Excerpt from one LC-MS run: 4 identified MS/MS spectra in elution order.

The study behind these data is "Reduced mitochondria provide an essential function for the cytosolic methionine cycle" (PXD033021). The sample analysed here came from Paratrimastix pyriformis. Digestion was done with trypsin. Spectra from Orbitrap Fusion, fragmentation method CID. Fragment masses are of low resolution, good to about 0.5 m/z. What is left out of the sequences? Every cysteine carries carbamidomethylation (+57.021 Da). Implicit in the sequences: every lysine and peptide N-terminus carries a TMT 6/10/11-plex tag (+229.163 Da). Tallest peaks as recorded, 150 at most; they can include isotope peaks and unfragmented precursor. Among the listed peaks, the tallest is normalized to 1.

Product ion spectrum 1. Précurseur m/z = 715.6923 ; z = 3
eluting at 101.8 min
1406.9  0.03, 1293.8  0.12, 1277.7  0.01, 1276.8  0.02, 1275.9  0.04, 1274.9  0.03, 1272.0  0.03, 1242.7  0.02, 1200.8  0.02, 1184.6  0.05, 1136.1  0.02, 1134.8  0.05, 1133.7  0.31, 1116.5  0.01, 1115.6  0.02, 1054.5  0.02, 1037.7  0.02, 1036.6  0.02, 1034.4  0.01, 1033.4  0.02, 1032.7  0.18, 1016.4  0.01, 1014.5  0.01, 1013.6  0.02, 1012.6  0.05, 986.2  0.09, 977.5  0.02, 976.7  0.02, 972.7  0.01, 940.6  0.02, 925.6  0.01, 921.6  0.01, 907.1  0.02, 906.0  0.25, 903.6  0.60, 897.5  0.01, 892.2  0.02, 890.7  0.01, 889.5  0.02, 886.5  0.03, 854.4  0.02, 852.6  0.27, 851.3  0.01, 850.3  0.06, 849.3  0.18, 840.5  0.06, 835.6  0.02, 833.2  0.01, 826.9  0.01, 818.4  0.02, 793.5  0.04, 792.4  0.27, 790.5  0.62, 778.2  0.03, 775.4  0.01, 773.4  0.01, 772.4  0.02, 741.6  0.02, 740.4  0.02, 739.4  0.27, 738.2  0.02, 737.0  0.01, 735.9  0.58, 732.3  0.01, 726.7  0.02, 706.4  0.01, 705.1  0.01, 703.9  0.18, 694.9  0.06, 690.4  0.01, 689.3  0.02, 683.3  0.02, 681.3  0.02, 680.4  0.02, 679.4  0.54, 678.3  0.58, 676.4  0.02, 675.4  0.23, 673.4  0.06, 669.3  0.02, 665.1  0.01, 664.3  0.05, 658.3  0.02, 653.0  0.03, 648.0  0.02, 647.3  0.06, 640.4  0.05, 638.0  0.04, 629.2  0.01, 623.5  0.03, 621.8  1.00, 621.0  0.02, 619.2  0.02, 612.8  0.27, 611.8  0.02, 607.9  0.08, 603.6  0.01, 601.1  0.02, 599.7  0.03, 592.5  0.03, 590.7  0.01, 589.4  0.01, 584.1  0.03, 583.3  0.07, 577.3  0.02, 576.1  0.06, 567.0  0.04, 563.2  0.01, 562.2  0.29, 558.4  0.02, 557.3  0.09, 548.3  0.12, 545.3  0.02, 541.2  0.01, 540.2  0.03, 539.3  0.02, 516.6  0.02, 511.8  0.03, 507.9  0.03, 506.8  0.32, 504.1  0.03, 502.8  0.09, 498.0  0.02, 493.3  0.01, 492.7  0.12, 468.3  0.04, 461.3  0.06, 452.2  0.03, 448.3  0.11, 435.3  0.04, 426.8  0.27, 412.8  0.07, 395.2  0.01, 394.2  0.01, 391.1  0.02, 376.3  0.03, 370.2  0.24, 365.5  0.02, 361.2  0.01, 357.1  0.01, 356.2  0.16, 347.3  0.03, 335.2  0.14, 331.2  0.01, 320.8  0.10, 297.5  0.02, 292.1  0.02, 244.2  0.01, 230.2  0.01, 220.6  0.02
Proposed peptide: THDGVLCTEIDLNLCR, probability 99%
Protein's organism: Paratrimastix pyriformis
Order taken from the database: T1-H2
Ion assignments: b9^2 = 621.8, y6 = 790.5, y7 = 903.6, b11^2 = 735.9, b10^2 = 678.3, b7^2 = 506.8, y9 = 1133.7, y4 = 562.2, b5 = 739.4, b12^2 = 792.4, b6^2 = 426.8, b9-18^2 = 612.8, b6 = 852.6, b14^2 = 906.0, b5^2 = 370.2, y5 = 675.4, b13^2 = 849.3, y11^2 = 703.9, y8 = 1032.7, y2 = 335.2, b8-18^2 = 548.3, y10 = 1293.8, y3 = 448.3, b4^2 = 320.8, b8^2 = 557.3, b15^2 = 986.2, b3 = 583.3, y10^2 = 647.3, b4 = 640.4, b7 = 1012.6, y9 isotope = 1134.8, b2 = 468.3, b3 isotope = 584.1, y11 = 1406.9, y7-17 = 886.5, y5 isotope = 676.4, b5 isotope = 740.4, b7 isotope = 1013.6, y4 isotope = 563.2

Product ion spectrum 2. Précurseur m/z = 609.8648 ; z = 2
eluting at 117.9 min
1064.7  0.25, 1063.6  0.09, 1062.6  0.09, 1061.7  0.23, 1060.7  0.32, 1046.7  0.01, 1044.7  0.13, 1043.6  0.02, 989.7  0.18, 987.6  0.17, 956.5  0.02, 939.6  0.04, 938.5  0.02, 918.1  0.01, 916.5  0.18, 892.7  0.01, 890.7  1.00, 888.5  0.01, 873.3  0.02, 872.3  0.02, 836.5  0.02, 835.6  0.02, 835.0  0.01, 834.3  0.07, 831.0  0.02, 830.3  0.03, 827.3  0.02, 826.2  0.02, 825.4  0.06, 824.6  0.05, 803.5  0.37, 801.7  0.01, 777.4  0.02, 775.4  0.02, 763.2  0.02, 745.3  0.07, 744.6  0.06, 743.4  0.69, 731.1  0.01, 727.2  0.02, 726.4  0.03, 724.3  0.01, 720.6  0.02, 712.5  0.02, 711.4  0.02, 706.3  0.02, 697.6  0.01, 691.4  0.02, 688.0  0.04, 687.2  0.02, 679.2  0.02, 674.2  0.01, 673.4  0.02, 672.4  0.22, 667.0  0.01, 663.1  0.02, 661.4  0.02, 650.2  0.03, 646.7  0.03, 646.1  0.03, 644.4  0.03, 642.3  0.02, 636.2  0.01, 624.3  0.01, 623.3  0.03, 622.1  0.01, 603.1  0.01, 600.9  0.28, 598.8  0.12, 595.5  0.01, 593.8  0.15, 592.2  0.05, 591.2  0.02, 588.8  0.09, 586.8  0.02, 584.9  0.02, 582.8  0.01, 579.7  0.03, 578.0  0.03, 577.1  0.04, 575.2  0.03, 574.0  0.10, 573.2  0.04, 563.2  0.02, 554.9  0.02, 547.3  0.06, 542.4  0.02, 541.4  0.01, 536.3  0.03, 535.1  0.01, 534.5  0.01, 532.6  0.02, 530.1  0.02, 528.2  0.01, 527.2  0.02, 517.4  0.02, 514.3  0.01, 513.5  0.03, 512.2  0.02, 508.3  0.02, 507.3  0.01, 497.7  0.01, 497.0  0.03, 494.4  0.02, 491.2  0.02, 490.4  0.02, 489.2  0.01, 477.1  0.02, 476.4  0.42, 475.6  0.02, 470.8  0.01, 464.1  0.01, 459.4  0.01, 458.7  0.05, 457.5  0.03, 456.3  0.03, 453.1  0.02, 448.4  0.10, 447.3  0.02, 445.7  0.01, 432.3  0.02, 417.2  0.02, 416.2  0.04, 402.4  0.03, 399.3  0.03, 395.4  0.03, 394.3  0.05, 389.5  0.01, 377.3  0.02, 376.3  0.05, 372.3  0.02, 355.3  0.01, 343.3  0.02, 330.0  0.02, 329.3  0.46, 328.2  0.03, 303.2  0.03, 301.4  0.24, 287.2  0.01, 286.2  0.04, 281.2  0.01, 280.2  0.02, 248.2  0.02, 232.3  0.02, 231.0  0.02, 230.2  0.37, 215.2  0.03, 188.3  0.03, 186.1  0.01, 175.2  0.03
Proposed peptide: VFPVMLAGR, probability 99%
Protein's organism: Paratrimastix pyriformis
Order taken from the database: P3-V4
Ion assignments: y8 = 890.7, y7 = 743.4, b1 = 329.3, b2 = 476.4, b5 = 803.5, parent-18^2 = 600.9, b4 = 672.4, b6 = 916.5, b7 = 987.6, b8 = 1044.7, a2 = 448.4, y7 isotope = 744.6, y5 = 547.3, y4 = 416.2, a4 = 644.4, y3 = 303.2, y7-17 = 726.4, y1 = 175.2, b4 isotope = 673.4, y7-17 isotope = 727.2

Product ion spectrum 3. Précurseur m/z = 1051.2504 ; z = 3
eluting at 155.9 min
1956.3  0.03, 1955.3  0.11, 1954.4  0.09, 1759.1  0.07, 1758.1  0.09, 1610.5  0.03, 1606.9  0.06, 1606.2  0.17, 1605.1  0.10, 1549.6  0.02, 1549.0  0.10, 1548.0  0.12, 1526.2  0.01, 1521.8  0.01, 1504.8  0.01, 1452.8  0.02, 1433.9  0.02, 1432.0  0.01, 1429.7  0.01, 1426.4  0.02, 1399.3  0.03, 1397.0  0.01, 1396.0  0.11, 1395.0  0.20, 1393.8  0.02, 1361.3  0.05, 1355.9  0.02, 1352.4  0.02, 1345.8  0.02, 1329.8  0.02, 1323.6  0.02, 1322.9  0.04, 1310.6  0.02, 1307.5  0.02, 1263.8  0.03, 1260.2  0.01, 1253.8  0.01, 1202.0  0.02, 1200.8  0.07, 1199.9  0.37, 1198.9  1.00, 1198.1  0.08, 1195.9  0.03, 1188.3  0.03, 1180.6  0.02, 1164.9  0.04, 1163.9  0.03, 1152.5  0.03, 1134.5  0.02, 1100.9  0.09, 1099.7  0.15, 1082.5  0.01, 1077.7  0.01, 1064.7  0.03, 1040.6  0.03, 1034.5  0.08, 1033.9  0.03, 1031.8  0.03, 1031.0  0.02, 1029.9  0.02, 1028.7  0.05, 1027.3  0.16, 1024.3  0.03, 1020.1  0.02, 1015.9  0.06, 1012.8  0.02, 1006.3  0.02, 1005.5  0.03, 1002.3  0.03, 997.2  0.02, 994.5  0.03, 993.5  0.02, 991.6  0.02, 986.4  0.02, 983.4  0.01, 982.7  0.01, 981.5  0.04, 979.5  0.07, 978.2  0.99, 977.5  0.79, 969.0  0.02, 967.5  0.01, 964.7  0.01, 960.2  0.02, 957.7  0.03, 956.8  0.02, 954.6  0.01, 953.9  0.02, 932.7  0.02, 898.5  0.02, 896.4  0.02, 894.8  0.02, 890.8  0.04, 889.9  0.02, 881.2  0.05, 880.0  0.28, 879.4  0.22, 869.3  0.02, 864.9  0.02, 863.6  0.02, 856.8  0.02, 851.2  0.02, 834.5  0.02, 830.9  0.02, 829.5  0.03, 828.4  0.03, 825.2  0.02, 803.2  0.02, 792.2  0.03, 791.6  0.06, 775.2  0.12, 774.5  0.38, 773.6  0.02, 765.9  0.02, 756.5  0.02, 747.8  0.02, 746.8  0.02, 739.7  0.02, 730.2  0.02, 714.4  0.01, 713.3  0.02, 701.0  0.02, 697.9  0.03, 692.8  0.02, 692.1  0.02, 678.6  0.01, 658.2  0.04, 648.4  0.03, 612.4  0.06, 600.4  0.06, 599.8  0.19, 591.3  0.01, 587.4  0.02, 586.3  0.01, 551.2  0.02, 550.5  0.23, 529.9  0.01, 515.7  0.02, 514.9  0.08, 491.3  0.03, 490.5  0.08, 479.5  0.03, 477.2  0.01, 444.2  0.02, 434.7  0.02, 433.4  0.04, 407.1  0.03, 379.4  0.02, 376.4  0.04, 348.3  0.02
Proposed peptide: ILGVTDEAAVPVPIPGCEVDVVTTGGK, probability 99%
Protein's organism: Paratrimastix pyriformis
Order taken from the database: I1-E7, P11-V12, P15-D20, V22-T24
Ion assignments: b10 = 1198.9, y17^2 = 977.5, y13^2 = 774.5, b10 isotope = 1199.9, b9^2 = 550.5, b12 = 1395.0, y18^2 = 1027.3, b9 = 1099.7, y13 = 1548.0, y17 isotope = 1955.3, b12 isotope = 1396.0, b14 = 1605.1, y13 isotope = 1549.0, y15 = 1758.1, b9 isotope = 1100.9, y17 = 1954.4, b8^2 = 514.9, y3 = 490.5, y6 = 791.6, b8 = 1028.7, y1 = 376.4, y7 = 890.8, y2 = 433.4, b24-18^2 = 1322.9, y3 isotope = 491.3, b7 = 957.7, y6-18 = 773.6, y12-17 = 1433.9, b13^2 = 746.8, b14^2 = 803.2

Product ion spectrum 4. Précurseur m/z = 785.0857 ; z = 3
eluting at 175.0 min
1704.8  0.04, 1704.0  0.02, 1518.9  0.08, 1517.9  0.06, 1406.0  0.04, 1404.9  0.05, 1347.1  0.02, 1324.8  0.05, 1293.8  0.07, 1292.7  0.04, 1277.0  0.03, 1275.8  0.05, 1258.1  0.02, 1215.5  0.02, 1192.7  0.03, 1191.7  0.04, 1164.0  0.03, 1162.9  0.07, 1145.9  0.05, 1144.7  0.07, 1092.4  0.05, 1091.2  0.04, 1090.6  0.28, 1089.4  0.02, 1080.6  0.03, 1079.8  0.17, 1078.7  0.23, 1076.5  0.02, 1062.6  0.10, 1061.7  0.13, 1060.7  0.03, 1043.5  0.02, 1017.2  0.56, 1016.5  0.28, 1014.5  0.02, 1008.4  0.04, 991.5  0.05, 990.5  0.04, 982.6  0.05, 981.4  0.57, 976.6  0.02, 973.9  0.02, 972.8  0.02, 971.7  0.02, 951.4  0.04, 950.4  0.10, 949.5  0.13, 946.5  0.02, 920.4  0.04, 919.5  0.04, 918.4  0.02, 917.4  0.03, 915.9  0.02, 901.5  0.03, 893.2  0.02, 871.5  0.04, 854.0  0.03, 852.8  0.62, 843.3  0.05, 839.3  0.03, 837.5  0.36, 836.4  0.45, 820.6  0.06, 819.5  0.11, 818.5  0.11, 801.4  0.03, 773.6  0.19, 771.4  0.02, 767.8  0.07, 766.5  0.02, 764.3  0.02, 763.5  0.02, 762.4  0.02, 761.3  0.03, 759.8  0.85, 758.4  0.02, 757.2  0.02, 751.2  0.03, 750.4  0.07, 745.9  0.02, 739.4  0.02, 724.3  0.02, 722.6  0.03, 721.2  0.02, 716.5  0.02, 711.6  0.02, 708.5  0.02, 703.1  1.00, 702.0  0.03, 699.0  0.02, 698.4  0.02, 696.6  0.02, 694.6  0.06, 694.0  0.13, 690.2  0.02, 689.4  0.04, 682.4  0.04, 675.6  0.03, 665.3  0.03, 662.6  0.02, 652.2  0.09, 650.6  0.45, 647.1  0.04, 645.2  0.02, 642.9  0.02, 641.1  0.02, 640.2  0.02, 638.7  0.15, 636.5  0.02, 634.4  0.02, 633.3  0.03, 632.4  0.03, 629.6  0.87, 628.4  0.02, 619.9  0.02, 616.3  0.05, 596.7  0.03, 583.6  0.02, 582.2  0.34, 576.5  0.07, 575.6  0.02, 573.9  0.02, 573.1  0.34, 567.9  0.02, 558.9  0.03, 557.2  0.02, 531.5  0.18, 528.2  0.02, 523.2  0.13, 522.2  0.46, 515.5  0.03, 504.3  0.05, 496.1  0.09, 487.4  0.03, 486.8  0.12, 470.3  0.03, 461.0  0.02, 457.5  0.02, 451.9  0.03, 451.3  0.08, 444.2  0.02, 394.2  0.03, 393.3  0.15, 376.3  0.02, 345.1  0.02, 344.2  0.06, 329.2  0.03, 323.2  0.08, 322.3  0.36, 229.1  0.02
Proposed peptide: FAQLETAATLELWQEAFR, probability 99%
Protein's organism: Paratrimastix pyriformis
Order taken from the database: F1-Q3, E5-T6
Ion assignments: b11^2 = 703.1, b10-18^2 = 629.6, b12^2 = 759.8, b13^2 = 852.8, b15^2 = 981.4, y4 = 522.2, y6 = 836.4, y5 = 650.6, y2 = 322.3, b9-18^2 = 573.1, b9^2 = 582.2, b16^2 = 1016.5, b17^2 = 1090.6, y8 = 1078.7, b8^2 = 531.5, y8 isotope = 1079.8, y3 = 393.3, b10^2 = 638.7, b11-18^2 = 694.0, b8 = 1061.7, y7 = 949.5, y4 isotope = 523.2, b5 or y6-18 = 818.5, b8 isotope = 1062.6, b7^2 = 496.1, b3 = 576.5, b12 = 1517.9, b10 = 1275.8, y4-18 = 504.3, b11 = 1404.9, b4 = 689.4, y9 = 1191.7, b11 isotope = 1406.0, b7 = 990.5, y10 = 1292.7, b6 = 919.5, y11^2 = 682.4, y3 isotope = 394.2, y9 isotope = 1192.7, b13 = 1704.0